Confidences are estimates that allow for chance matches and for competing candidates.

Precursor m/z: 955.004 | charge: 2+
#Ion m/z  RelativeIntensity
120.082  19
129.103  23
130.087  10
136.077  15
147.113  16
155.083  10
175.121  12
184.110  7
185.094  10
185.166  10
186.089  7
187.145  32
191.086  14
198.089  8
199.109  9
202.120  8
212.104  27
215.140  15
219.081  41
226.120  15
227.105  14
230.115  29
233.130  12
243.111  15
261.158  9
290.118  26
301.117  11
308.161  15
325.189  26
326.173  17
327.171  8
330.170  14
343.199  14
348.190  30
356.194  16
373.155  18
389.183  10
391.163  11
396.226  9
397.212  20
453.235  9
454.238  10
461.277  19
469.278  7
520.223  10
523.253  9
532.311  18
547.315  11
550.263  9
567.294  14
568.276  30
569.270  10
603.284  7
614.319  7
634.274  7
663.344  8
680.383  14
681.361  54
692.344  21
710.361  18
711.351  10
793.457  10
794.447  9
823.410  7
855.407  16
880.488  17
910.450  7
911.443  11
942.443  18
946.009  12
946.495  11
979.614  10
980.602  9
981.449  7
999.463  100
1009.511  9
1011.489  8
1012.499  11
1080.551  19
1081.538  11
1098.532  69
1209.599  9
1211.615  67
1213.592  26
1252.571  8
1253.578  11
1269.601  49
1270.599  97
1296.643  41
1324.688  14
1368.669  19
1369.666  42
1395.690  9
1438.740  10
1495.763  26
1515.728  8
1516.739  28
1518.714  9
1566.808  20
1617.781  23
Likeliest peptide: QTIAGNILVGSYC(+57.02)ALSNK
Assignment confidence: 0.99
Next best: -
Modifications: carbamidomethylation on C13
Molecular formula: C82H137N23O27S
Theoretical neutral mass: 1907.9775 Da
Matched intensity: 49%
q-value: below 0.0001
Organism: Arabidopsis thaliana
Neutral mass: 1907.993 Da
Residues whose order the peaks leave open: Q1-T2
Peak labels: {"y(1)-H2O": 129.103, "y(1)-NH3": 130.087, "Imm-Y": 136.077, "y(1)": 147.113, "int(TI-CO)": 187.145, "a(2)": 202.120, "b(2)-H2O": 212.104, "int(TI)": 215.140, "b(2)": 230.115, "int(AGN)": 243.111, "y(2)": 261.158, "b(3)-H2O": 325.189, "b(3)-NH3": 326.173, "b(3)": 343.199, "y(3)": 348.190, "int(IAGN)": 356.194, "b(4)-H2O": 396.226, "b(4)-NH3": 397.212, "b(5)-NH3": 454.238, "y(4)": 461.277, "y(5)": 532.311, "b(6)-H2O": 567.294, "b(6)-NH3": 568.276, "b(7)-H2O": 680.383, "b(7)-NH3": 681.361, "y(6)": 692.344, "b(8)-H2O": 793.457, "b(8)-NH3": 794.447, "y(7)": 855.407, "y(8)": 942.443, "parent-H2O(2+)": 946.009, "parent-NH3(2+)": 946.495, "y(9)-H2O": 981.449, "y(9)": 999.463, "y(10)": 1098.532, "y(11)": 1211.615, "y(12)": 1324.688, "y(13)": 1438.740, "y(14)": 1495.763, "y(15)": 1566.808}

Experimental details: Species of origin: Arabidopsis thaliana. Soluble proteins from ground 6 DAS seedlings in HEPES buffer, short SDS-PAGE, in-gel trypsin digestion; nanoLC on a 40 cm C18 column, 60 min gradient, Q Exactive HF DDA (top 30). Experimental condition: strain: Col-0; genotype: wild type; material: seedlings (cotyledons); treatment: lincomycin; time: 6 days after sowing; extract: soluble protein fraction. For digestion, trypsin was used.